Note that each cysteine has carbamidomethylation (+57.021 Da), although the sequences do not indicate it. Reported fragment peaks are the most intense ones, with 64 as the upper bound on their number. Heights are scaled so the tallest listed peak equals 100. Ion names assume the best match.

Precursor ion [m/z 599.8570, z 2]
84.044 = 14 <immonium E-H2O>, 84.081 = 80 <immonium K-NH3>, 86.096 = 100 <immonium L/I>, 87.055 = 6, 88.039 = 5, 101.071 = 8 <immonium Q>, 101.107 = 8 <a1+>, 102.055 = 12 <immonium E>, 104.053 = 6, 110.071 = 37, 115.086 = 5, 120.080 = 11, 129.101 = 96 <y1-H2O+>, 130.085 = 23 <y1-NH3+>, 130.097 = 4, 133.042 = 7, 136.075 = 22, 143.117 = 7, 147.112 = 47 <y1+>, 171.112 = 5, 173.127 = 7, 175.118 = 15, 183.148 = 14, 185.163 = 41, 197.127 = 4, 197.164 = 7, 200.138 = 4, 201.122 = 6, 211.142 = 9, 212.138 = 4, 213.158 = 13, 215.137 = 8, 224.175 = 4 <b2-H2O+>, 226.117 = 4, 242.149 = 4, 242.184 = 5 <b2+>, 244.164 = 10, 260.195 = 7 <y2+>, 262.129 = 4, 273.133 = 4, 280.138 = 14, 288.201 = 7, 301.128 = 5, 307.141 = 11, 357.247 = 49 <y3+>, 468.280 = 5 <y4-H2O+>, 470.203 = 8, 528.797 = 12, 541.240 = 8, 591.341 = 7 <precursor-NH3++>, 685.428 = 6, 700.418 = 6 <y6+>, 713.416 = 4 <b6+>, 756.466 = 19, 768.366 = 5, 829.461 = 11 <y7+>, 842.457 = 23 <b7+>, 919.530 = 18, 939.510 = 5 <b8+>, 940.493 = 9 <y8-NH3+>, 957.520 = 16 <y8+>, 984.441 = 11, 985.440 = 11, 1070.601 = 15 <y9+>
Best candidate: KLQETLEPLK
Certainty: very high, 99%
Mods: none
Molecular formula: C54H95N13O17
Bond coverage: 8 of 9
Order not shown by the fragments: T5-L6

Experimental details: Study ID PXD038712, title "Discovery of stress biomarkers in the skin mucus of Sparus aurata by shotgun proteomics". The sample was prepared from Sparus aurata. Sample details: material: skin mucus; treatment: hypoxia. Proteins were subjected to digestion with trypsin. Measurements were performed with Q Exactive as the instrument.